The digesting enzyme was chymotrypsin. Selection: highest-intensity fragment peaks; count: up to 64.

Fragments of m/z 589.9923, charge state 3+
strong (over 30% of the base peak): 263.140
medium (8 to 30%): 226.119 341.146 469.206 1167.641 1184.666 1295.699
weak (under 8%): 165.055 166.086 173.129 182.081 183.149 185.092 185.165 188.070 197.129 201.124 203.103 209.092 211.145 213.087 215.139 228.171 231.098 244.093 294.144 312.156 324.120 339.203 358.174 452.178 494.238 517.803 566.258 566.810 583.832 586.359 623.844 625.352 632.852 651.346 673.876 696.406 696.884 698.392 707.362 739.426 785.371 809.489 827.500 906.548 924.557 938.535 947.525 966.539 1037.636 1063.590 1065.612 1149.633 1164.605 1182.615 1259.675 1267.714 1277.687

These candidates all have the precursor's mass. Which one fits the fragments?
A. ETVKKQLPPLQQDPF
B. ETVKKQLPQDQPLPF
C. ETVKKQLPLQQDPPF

Choice B, ETVKKQLPQDQPLPF.

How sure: 0.99
Labelled peaks:
* 166.086 = y1
* 263.140 = y2
* 1182.615 = y10
* 231.098 = b2
* 586.359 = b5
* 827.500 = b7
* 924.557 = b8
* 1167.641 = b10
* 1295.699 = b11
* 696.884 = b12++
* 1164.605 = y10-H2O
* 213.087 = b2-H2O
* 312.156 = b3-H2O
* 696.406 = b6-H2O
* 809.489 = b7-H2O
* 906.548 = b8-H2O
* 517.803 = b9-H2O++
* 1149.633 = b10-H2O
* 1277.687 = b11-H2O
* 203.103 = a2
* 173.129 = int TV-CO
* 183.149 = int LP-CO
* 201.124 = int TV
* 211.145 = int LP
* 226.119 = int PQ
* 228.171 = int VK
* 244.093 = int QD
* 339.203 = int QLP
* 341.146 = int PQD
* 469.206 = int PQDQ
* 566.258 = int PQDQP